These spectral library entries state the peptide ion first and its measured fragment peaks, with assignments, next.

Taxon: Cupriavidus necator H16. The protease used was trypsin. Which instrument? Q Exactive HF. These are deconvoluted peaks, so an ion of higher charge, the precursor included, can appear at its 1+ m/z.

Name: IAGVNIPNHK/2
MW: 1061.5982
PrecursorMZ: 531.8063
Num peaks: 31
110.072 50 imm. H
120.082 15
128.072 17
128.808 13
129.102 89 y1-H2O+
130.087 13 y1-NH3+
147.113 24 y1+
157.097 14 internal GV
157.134 92 a2+
175.120 26
185.129 63 b2+
200.139 22 internal NI-CO
211.837 26
211.860 24
227.061 11
228.134 18 internal NI
241.155 35
242.151 58 b3+
269.149 20
271.140 20 internal GVN
284.172 29 y2+
313.225 17
367.170 14
478.242 14 y4-NH3+
484.100 12
495.267 100 y4+
666.355 11
722.393 16 y6+
794.404 16
831.223 15
878.489 23 y8+
ID confidence: secure

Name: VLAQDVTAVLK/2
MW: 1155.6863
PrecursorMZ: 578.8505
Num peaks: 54
101.072 13 imm. Q
110.072 27
112.088 5
115.087 4
120.081 59
126.191 4
127.088 4
129.102 17 y1-H2O+
130.087 5 y1-NH3+
136.076 23
140.340 4
144.066 5
147.113 15 y1+
152.878 4
153.066 9
157.133 10
158.094 4
161.350 4
165.055 10
166.098 10
169.098 5
171.077 11
175.119 9
182.081 8
183.078 6
185.128 6
185.165 100 a2+
189.090 5
200.104 8
211.120 5
211.837 13
211.860 9
213.160 46 b2+
239.114 10
244.094 5
260.197 12 y2+
264.099 6
282.109 6
284.198 8 b3+
288.202 27
300.119 7
315.129 7 internal AQD
343.164 4 internal QDV
359.268 8 y3+
383.857 5
430.299 7 y4+
531.352 5 y5+
587.353 8
745.451 8 y7+
771.364 5
858.512 6
873.507 5 y8+
944.549 17 y9+
945.536 8
ID confidence: secure